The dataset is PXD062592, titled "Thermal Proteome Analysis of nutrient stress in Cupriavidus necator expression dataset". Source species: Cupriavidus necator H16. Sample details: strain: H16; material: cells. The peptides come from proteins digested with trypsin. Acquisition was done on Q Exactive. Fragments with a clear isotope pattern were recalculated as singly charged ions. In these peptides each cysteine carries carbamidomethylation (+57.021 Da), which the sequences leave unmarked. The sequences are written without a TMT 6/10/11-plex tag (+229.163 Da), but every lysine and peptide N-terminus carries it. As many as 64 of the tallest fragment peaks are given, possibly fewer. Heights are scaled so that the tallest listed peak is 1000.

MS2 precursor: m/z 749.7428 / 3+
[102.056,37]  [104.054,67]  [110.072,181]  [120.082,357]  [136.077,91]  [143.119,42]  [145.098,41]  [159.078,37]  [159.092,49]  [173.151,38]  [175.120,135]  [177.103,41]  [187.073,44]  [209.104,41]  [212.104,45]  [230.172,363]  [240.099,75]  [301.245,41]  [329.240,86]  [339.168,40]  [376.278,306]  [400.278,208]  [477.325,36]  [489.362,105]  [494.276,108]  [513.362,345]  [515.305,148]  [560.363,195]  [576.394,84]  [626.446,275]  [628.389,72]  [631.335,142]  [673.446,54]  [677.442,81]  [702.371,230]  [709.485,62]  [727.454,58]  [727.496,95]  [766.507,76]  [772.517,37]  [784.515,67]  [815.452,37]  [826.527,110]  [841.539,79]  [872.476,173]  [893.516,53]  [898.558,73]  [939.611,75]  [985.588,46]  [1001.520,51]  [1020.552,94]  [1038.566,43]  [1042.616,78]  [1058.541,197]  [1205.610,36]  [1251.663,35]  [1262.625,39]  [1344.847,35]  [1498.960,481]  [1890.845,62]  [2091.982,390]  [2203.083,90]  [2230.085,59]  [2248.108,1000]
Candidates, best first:
1. VAIITGGGSGFGEGIAHTFAR - 99%
Theoretical neutral mass: 2246.2011 Da | Precursor mass error: +2.5 ppm | Bonds covered: 18 of 20 | Taxon: Cupriavidus necator | Observed mass: 2246.207 Da
Ions assigned: 102.06 immonium E | 110.07 immonium H | 120.08 immonium F | 159.08 int(TG) | 175.12 y1 | 187.07 int(GE) | 209.10 int(AH) | 230.17 cleaved tag | 301.25 a1 | 329.24 b1 | 400.28 b2 | 494.28 y4 | 513.36 b3 | 626.45 b4 | 631.34 y5 | 702.37 y6 | 709.49 b5-H2O | 727.50 b5 | 766.51 b6-H2O | 784.52 b6 | 815.45 y7 | 841.54 b7 | 872.48 y8 | 898.56 b8 | 985.59 b9 | 1001.52 y9 | 1042.62 b10 | 1058.54 y10 | 1205.61 y11 | 1262.63 y12